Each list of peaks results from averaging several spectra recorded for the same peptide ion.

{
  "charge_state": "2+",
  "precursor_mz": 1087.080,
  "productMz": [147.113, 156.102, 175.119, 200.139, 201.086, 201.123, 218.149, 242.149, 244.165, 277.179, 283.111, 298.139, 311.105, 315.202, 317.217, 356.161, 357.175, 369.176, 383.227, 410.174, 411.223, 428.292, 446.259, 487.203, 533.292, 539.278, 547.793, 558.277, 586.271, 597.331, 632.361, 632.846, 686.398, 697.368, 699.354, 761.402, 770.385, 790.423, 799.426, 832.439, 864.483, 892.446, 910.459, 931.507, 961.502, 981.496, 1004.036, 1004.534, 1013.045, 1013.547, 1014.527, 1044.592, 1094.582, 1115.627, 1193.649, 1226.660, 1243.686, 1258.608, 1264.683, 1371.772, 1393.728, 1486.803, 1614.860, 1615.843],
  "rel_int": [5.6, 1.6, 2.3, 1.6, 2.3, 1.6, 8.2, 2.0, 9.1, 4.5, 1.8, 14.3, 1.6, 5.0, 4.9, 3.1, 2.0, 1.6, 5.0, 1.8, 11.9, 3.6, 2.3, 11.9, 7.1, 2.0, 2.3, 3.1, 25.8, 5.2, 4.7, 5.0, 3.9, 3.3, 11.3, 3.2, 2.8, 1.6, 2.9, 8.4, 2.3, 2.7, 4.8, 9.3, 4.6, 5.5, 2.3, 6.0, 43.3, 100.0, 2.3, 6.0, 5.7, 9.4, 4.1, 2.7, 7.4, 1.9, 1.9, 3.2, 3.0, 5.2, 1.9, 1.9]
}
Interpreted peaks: y1 +K = 147.113; y2 +A = 218.149; y3 +V = 317.217; y4 +E = 446.259; y5 +S = 533.292; y6 +V = 632.361; y7 +E = 761.402; y8 +A = 832.439; y9 +V = 931.507; y10 +I = 1044.592; y11 +A = 1115.627; y12 +Q = 1243.686; y13 +K = 1371.772; y13++ = 686.398; y14 +D = 1486.803; y15 +Q = 1614.860; y2-H2O = 200.139; y2-NH3 = 201.123; y12-NH3 = 1226.660; y15-NH3++ = 799.426; internal AE = 201.086; internal LQ = 242.149; internal LQD = 357.175; y15 iso1 = 1615.843
Proposed peptides:
1. M[+15.9949]ALNLQDKQAIVAEVSEVAK [99%]
PTMs: oxidation on M1
Elemental formula: C93H161N25O32S
Monoisotopic mass: 2172.1460 Da
Share of listed intensity explained: 25%
Bonds covered: 15 of 19
Source protein: Large ribosomal subunit protein uL10 (rplJ, P0A7J3)
Position in protein: 1-20
Order taken from the database: M1-L5

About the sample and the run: Taxon: Escherichia coli. Fragmentation was done with HCD.